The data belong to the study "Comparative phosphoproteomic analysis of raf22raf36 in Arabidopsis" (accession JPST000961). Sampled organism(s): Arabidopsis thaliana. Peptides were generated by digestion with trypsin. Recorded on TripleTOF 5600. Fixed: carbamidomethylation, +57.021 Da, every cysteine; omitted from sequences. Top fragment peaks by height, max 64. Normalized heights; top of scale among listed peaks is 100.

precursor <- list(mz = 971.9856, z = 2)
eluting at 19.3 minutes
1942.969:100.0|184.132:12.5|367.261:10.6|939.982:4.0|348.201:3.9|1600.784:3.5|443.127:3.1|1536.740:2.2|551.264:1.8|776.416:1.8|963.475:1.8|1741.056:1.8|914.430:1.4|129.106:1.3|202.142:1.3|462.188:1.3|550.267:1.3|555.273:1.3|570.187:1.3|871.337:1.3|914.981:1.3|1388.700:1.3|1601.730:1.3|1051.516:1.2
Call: DVKPDQNLQQNLQM[Oxidation]QK
Confidence: 0.60
Observed mass: 1941.957 Da
Ions assigned: 550.267: y(4)+; 555.273: b(5)+; 939.982: precursor-CH4SO++; 963.475: precursor-NH3++; 1388.700: y(11)+; 1600.784: y(13)+; 1942.969: precursor+